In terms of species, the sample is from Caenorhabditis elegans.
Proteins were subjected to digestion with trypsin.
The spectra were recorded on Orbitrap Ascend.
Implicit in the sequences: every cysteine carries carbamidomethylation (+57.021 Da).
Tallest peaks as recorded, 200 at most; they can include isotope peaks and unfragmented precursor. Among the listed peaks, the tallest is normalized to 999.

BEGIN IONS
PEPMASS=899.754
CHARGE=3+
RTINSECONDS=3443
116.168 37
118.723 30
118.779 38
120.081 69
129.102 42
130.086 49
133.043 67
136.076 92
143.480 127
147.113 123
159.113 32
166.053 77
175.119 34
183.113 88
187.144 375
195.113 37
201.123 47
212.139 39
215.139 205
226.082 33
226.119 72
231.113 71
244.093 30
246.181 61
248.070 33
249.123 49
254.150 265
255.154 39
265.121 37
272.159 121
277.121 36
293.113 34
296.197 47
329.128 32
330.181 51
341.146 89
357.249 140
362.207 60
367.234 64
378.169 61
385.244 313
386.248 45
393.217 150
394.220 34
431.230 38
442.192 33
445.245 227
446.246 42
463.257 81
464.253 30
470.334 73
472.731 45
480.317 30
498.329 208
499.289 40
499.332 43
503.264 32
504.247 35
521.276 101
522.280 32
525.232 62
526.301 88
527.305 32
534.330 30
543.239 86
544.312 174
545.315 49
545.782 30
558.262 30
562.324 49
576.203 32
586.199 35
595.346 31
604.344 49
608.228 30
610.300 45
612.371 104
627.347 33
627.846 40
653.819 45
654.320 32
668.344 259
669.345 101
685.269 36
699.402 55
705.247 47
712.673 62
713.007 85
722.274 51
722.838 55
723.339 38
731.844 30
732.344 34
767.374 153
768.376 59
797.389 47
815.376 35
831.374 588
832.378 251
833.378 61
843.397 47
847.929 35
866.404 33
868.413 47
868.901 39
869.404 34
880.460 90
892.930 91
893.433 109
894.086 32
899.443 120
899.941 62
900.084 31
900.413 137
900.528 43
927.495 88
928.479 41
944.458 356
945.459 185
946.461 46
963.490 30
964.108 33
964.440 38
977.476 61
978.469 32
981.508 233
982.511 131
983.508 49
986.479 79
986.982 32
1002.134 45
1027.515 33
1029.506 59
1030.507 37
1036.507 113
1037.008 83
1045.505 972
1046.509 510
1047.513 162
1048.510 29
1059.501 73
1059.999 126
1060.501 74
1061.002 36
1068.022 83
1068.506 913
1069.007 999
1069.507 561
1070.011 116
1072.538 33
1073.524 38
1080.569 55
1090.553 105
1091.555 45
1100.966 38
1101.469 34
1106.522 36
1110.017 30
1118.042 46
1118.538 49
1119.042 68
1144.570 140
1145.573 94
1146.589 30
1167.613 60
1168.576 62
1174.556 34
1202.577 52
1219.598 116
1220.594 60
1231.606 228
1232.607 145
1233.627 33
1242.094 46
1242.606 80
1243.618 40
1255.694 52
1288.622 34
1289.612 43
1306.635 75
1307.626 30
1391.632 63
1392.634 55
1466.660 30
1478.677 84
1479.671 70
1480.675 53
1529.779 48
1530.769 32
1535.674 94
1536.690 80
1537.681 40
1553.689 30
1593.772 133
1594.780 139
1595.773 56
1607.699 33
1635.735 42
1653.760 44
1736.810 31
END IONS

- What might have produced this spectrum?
  LSALINSGGNYESCSVTIM[Dioxidation]FQM[Oxidation]VK, good, 90%

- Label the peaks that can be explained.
  1045.505 (y8), 831.374 (y6), 1046.509 (y8 isotope), 187.144 (int. TI-CO), 944.458 (y7), 385.244 (b4), 254.150 (b3-H2O), 668.344 (y5), 832.378 (y6 isotope), 981.508 (y8-CH4SO), 1231.606 (y10), 498.329 (b5), 215.139 (int. TI), 945.459 (y7 isotope), 1047.513 (y8 2nd isotope), 767.374 (y6-CH4SO), 393.217 (y3), 1232.607 (y10 isotope), 357.249 (a4), 1144.570 (y9), 982.511 (y8-CH4SO isotope), 147.113 (y1), 272.159 (b3), 1219.598 (b12), 1090.553 (b11), 612.371 (b6), 521.276 (y4), 669.345 (y5 isotope), 1145.573 (y9 isotope), 1535.674 (b15-H2O), 136.076 (imm(Y)), 880.460 (y7-CH4SO), 927.495 (b10), 183.113 (b2-H2O), 1478.677 (y12), 1536.690 (b15-H2O isotope), 1306.635 (b13), 470.334 (a5), 1479.671 (y12 isotope), 120.081 (imm(F)), 133.043 (imm(C(cam))), 367.234 (b4-H2O), 1391.632 (y11), 378.169 (int. TIM[Dioxidation]), 833.378 (y6 2nd isotope), 246.181 (y2), 1220.594 (b12 isotope), 1167.613 (y10-CH4SO), 768.376 (y6-CH4SO isotope), 699.402 (b7), 1080.569 (y9-CH4SO), 1392.634 (y11 isotope), 1480.675 (y12 2nd isotope), 1202.577 (b12-NH3), 130.086 (y1-NH3), 983.508 (y8-CH4SO 2nd isotope), 604.344 (y5-CH4SO), 201.123 (b2), 946.461 (y7 2nd isotope), 1091.555 (b11 isotope), 386.248 (b4 isotope), 472.731 (y7(2+)), 1289.612 (b13-NH3), 499.332 (b5 isotope), 1635.735 (b16-NH3), 129.102 (y1-H2O), 1537.681 (b15-H2O 2nd isotope), 255.154 (b3-H2O isotope), 1073.524 (b11-NH3), 277.121 (int. IM[Dioxidation]), 504.247 (y4-NH3), 586.199 (int. M[Dioxidation]FQM[Oxidation]), 293.113 (int. YE), 394.220 (y3 isotope), 1288.622 (b13-H2O), 248.070 (int. SC), 1607.699 (y13), 1072.538 (b11-H2O), 503.264 (y4-H2O), 894.086 (precursor-NH3(3+)), 522.280 (y4 isotope), 595.346 (b6-NH3), 480.317 (b5-H2O), 1553.689 (b15), 1466.660 (b14), 1048.510 (y8 3rd isotope)

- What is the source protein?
  Chromosome condensation protein dpy-27 (dpy-27, P48996), residues 151 to 174.

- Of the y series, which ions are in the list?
  y1, y2, y3, y4, y5, y6, y7, y8, y9, y10, y11, y12 and y13.